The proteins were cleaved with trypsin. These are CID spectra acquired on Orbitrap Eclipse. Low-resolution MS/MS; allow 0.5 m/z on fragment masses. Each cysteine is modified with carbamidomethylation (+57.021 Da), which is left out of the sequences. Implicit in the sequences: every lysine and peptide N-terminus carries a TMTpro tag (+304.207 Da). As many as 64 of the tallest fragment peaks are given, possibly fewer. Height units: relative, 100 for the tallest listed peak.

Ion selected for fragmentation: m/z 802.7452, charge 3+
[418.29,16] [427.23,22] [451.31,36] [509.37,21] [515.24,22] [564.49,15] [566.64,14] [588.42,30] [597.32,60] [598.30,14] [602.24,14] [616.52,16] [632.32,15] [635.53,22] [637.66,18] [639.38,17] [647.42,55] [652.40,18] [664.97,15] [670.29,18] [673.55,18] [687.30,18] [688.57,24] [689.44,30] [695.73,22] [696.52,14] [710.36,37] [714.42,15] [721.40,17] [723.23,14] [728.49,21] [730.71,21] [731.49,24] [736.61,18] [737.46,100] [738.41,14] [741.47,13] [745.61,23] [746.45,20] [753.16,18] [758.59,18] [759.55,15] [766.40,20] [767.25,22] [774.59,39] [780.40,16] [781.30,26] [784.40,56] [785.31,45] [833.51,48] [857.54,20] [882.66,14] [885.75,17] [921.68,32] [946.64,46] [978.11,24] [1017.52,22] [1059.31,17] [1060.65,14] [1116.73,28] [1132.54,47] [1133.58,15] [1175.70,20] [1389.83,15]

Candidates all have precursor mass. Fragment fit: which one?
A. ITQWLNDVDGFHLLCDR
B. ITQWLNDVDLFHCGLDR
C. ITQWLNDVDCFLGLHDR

C; ITQWLNDVDCFLGLHDR. A count of matched b and y ions gives 16 for A, 16 for B and 20 for C.

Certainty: 99%
Peak labels: 597.32: y5 | 647.42: b3 | 833.51: b4 | 1132.54: y9 | 946.64: b5 | 710.36: y6 | 1116.73: b16 2+ | 427.23: y3 | 1017.52: y8 | 695.73: b9 2+ | 509.37: y8 2+ | 730.71: y12 2+ | 1175.70: b7 | 766.40: b10-H2O 2+ | 857.54: y7 | 1059.31: b15 2+ | 418.29: b1 | 616.52: y10 2+ | 1133.58: y9 13C | 1389.83: b9 | 1060.65: b6 | 598.30: y5 13C